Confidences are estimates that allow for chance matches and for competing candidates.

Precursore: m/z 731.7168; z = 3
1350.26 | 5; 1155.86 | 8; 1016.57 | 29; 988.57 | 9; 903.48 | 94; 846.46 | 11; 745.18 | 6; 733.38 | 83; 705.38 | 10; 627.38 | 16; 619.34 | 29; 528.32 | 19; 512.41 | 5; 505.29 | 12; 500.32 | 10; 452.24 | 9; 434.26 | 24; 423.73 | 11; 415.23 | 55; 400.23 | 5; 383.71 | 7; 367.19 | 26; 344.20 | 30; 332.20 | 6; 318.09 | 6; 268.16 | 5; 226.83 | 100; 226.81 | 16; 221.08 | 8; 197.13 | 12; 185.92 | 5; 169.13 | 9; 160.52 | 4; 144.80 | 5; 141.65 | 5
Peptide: [TMTpro]-EANNLGIPVFAIVDTNSD
Match probability: 90%
Also possible: none
Elemental formula: C90[13C]7H154N22[15N]2O33 | Calculated mass: 2192.1286 Da | Measured neutral mass: 2192.129 Da | Order taken from the database: P8-N16, S17-D18
Peak annotations: 169.13 -> PV-28 internal; 197.13 -> PV internal; 221.08 -> y2; 268.16 -> GIP internal; 318.09 -> y3-17; 332.20 -> FAI internal; 344.20 -> PVF internal; 415.23 -> PVFA internal; 434.26 -> b1; 505.29 -> b2; 528.32 -> PVFAI internal; 619.34 -> b3; 627.38 -> PVFAIV internal; 705.38 -> a4; 733.38 -> b4; 846.46 -> b5; 903.48 -> b6; 988.57 -> a7; 1016.57 -> b7

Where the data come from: The digestion used trypsin. The experiment used Orbitrap Fusion Lumos as its mass spectrometer.